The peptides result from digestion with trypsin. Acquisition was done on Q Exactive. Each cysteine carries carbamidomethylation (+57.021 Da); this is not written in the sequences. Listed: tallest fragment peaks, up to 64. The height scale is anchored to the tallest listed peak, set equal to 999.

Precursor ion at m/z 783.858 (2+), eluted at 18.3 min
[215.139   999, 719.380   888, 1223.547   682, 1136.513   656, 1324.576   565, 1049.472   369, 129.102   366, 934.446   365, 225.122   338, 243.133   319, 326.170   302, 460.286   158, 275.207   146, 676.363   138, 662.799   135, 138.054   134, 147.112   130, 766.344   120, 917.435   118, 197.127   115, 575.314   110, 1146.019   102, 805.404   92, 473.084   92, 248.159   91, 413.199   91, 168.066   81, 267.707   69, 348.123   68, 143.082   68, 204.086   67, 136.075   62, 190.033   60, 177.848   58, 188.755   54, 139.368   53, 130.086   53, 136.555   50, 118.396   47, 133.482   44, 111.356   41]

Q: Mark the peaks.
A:
m/z 147.112: y1 +K
m/z 275.207: y2 +K
m/z 460.286: y4 +NA
m/z 575.314: y5 +D
m/z 676.363: y6 +T
m/z 805.404: y7 +E
m/z 934.446: y8 +E
m/z 1049.472: y9 +D
m/z 1136.513: y10 +S
m/z 1223.547: y11 +S
m/z 1324.576: y12 +T
m/z 662.799: y12^2
m/z 243.133: b2 +EL
m/z 129.102: y1-H2O
m/z 130.086: y1-NH3
m/z 225.122: b2-H2O
m/z 326.170: b3-H2O
m/z 413.199: b4-H2O
m/z 215.139: a2

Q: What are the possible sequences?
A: ELTSSDEETDNAKK - very strong